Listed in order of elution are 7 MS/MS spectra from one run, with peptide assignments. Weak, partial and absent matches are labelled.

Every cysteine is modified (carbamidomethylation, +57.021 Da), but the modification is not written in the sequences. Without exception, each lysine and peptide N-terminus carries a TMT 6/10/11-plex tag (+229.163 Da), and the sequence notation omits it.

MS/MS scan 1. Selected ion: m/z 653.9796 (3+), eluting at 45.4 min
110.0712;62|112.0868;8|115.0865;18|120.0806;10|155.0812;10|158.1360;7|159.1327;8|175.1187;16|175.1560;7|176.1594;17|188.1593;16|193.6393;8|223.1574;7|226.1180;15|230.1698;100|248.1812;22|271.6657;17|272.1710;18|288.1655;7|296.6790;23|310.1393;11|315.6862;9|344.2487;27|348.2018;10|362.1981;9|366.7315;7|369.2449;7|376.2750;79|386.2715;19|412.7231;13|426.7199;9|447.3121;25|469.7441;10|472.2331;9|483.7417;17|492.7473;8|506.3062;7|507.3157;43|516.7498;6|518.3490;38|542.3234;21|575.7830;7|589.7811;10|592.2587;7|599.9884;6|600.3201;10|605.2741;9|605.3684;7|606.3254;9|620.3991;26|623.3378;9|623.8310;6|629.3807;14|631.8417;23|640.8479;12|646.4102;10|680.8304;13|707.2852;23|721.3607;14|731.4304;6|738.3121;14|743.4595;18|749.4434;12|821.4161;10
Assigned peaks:
376.2750	y1 +K
507.3157	y2 +M
620.3991	y3 +L
749.4434	y4 +E
386.2715	b1 +R
193.6393	b1^2
731.4304	y4-H2O
506.3062	b2-NH3
296.6790	b3-H3PO4^2
362.1981	b4-H3PO4^2
426.7199	b5-H3PO4^2
483.7417	b6-H3PO4^2
110.0712	Imm-H
112.0868	Imm-R-NH3
230.1698	cleaved tag
Ranking:
#1 RHS(ph)MENM(ox)ELMK [99%]
Modifications: phosphorylation on S3 and oxidation on M7 | Elemental formula: C72[13C]8H137N20[15N]2O26PS3 | Share of listed intensity explained: 40% | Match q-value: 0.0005

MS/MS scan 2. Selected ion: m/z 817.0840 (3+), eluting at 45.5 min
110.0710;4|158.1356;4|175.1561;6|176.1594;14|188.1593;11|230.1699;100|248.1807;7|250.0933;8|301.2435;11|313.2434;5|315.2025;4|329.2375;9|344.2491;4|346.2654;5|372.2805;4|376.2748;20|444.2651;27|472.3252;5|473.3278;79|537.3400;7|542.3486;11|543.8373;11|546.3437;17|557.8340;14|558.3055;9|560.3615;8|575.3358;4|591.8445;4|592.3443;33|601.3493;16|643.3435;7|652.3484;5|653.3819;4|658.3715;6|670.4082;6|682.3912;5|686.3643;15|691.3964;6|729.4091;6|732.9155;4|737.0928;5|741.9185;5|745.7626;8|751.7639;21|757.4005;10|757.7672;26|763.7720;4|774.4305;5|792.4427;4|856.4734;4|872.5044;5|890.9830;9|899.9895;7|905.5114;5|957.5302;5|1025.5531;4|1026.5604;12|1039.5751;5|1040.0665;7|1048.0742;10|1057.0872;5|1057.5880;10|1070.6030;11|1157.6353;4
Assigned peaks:
376.2748	y1 +K
473.3278	y2 +P
329.2375	b1 +V
444.2651	b2 +D
558.3055	b3 +N
686.3643	b4 +Q
757.4005	b5 +A
557.8340	b6^2 +K
542.3486	y3-H3PO4
670.4082	y4-H3PO4
872.5044	y6-H3PO4
1070.6030	y8-H3PO4
592.3443	b7-H3PO4^2
691.3964	b9-H3PO4^2
741.9185	b10-H3PO4^2
792.4427	b11-H3PO4^2
856.4734	b12-H3PO4^2
301.2435	a1
658.3715	a4
729.4091	a5
230.1699	cleaved tag
Ranking:
#1 VDNQAKS(ph)PTTTQS(ph)PK [90%]
Modifications: phosphorylation on S7 and phosphorylation on S13 | Elemental formula: C90[13C]12H174N23[15N]3O38P2 | Share of listed intensity explained: 55%

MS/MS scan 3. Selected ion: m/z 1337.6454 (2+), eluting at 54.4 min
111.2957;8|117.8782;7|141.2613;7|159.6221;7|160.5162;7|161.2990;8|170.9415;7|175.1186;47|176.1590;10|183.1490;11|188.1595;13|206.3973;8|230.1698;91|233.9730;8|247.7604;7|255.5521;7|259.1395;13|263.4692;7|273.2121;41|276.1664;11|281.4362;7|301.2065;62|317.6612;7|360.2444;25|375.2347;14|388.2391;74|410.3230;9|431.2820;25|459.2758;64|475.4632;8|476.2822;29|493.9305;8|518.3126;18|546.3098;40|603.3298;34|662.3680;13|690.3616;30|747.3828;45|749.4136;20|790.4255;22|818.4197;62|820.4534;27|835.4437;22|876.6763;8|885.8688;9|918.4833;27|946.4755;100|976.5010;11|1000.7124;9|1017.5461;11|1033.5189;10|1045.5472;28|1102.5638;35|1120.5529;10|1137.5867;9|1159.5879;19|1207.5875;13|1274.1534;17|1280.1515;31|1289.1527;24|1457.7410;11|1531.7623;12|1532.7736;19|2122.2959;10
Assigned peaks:
175.1186	y1 +R
276.1664	y2 +T
375.2347	y3 +V
476.2822	y4 +T
749.4136	y7 +SSV
820.4534	y8 +A
301.2065	b1 +A
388.2391	b2 +S
459.2758	b3 +A
546.3098	b4 +S
603.3298	b5 +G
690.3616	b6 +S
747.3828	b7 +G
818.4197	b8 +A
946.4755	b9 +Q
1045.5472	b10 +V
1102.5638	b11 +G
1159.5879	b12 +G
259.1395	y2-NH3
976.5010	y10-H3PO4
1033.5189	y11-H3PO4
1120.5529	y12-H3PO4
1207.5875	y13-H3PO4
1531.7623	y17-H3PO4
273.2121	a1
360.2444	a2
431.2820	a3
518.3126	a4
662.3680	a6
790.4255	a8
918.4833	a9
1017.5461	a10
230.1698	cleaved tag
1532.7736	y17-H3PO4 iso1
Ranking:
#1 ASASGSGAQVGGPISSGSS(ph)ASSVTVTR [65%]
#2 ASASGSGAQVGGPISSGS(ph)SASSVTVTR [30%]
The fragments leave the site open.

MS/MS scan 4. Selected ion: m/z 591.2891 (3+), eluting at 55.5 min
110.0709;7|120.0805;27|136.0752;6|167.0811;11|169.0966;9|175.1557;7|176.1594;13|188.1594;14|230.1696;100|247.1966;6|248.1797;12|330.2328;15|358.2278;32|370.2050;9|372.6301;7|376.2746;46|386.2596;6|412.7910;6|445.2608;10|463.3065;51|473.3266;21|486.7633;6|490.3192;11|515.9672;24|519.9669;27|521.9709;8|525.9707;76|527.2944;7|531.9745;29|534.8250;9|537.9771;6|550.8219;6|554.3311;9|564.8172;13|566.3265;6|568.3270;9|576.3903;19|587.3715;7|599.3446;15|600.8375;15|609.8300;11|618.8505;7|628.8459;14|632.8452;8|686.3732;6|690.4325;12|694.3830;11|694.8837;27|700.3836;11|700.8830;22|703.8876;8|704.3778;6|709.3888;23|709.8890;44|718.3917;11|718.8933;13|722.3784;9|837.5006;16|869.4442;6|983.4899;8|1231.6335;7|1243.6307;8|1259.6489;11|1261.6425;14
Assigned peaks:
376.2746	y1 +K
463.3065	y2 +S
576.3903	y3 +L
690.4325	y4 +N
837.5006	y5 +F
358.2278	b1 +Q
445.2608	b2 +S
330.2328	a1
120.0805	Imm-F
230.1696	cleaved tag
Ranking:
#1 QSS(ph)S(ph)RFNLSK [90%]
#2 QS(ph)S(ph)SRFNLSK [5%]
The fragments leave the site open.
Modifications: phosphorylation on S3 and phosphorylation on S4 | Elemental formula: C64[13C]8H122N18[15N]2O27P2 | Share of listed intensity explained: 32% | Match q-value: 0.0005

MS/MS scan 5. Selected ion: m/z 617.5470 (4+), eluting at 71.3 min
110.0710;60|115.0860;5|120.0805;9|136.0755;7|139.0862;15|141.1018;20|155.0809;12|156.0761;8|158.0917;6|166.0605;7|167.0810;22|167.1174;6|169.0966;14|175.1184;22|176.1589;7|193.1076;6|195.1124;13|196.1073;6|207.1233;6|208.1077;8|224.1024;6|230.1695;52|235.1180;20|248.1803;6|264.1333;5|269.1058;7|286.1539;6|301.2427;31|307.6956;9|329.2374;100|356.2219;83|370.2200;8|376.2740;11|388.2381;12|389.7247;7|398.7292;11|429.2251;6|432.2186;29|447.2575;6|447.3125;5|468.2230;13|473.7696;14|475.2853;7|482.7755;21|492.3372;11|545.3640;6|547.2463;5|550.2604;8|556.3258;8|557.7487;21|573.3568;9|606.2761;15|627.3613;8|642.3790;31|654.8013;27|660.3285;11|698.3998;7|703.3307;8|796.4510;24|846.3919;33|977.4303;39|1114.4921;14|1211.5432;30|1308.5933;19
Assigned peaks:
175.1184	y1 +R
432.2186	y3 +QE
547.2463	y4 +D
660.3285	y5 +L
846.3919	y7 +GE
977.4303	y8 +M
1114.4921	y9 +H
557.7487	y9^2
1211.5432	y10 +P
606.2761	y10^2
1308.5933	y11 +P
654.8013	y11^2
703.3307	y12^2 +P
329.2374	b1 +V
573.3568	b3 +PF
158.0917	y1-NH3
642.3790	b4-H3PO4
796.4510	b6-H3PO4
301.2427	a1
545.3640	a3
141.1018	PA-CO internal
155.0809	PG internal
167.1174	PP-CO internal
169.0966	PA internal
195.1124	PP internal
207.1233	PH-CO internal
235.1180	PH internal
269.1058	HM internal
429.2251	PPPH internal
110.0710	Imm-H
120.0805	Imm-F
230.1695	cleaved tag
Ranking:
#1 VPFS(ph)PGPAPPPHMGELDQER [99%]
Modifications: phosphorylation on S4 | Elemental formula: C104[13C]4H165N27[15N]O34PS | Share of listed intensity explained: 66% | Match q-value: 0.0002

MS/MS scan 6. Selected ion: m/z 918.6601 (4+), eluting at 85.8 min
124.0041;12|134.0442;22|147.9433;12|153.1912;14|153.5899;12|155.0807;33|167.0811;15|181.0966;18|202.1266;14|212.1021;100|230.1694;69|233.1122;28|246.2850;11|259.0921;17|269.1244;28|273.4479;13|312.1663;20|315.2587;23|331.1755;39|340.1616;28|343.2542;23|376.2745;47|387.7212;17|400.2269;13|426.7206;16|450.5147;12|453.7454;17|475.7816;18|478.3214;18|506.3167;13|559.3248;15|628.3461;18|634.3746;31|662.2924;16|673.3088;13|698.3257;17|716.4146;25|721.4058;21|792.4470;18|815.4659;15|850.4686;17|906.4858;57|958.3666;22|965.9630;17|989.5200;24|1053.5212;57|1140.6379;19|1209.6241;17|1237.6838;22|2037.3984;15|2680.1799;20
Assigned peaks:
134.0442	y1 +D
233.1122	y2 +V
343.2542	b1 +L
506.3167	b2 +Y
634.3746	b3 +Q
721.4058	b4 +S
792.4470	b5 +A
906.4858	b7 +GG
1053.5212	b8 +M(ox)
989.5200	b8-CH4SO
315.2587	a1
478.3214	a2
212.1021	PGG internal
269.1244	PGGG internal
340.1616	PGGGA internal
230.1694	cleaved tag
Ranking:
#1 LYQSAGGM(ox)PGGMPGGFPGGGAPPSGGASS(ph)GPTIEEVD [25%]
#2 LYQSAGGM(ox)PGGMPGGFPGGGAPPSGGAS(ph)SGPTIEEVD [25%]
#3 LYQSAGGM(ox)PGGMPGGFPGGGAPPSGGASSGPT(ph)IEEVD [20%]
#4 LYQSAGGM(ox)PGGMPGGFPGGGAPPS(ph)GGASSGPTIEEVD [20%]
The fragments leave the site open.

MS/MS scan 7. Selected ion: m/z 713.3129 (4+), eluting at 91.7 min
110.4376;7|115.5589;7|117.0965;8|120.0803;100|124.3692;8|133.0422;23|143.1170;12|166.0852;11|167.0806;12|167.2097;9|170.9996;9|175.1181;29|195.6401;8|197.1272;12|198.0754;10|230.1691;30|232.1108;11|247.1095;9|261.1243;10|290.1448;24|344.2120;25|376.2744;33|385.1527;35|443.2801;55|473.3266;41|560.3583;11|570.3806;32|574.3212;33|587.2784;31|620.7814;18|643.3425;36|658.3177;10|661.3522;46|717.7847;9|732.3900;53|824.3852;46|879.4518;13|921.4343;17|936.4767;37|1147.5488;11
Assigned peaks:
175.1181	y1 +R
290.1448	y2 +D
587.2784	y5 +PAE
658.3177	y6 +A
344.2120	b1 +N
443.2801	b2 +V
574.3212	b3 +M
661.3522	b4 +S
732.3900	b5 +A
879.4518	b6 +F
936.4767	b7 +G
824.3852	y8-H3PO4
921.4343	y9-H3PO4
643.3425	b4-H2O
120.0803	Imm-F
230.1691	cleaved tag
Ranking:
#1 NVMSAFGLTDDQVS(ph)GPPS(ph)APAEDR [85%]
#2 NVMSAFGLT(ph)DDQVSGPPS(ph)APAEDR [15%]
The fragments leave the site open.
Modifications: phosphorylation on S14 and phosphorylation on S18 | Elemental formula: C111[13C]4H183N30[15N]O47P2S | Share of listed intensity explained: 62%

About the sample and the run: Sample from Homo sapiens. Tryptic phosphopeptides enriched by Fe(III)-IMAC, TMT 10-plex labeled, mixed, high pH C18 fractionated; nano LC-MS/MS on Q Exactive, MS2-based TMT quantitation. Conditions of this sample: material: biliary tract cancer cells; strain: KKU-213; time: 30 min; extract: Fe(III)-IMAC phosphopeptide enrichment. Digestion: trypsin. Which instrument? Q Exactive.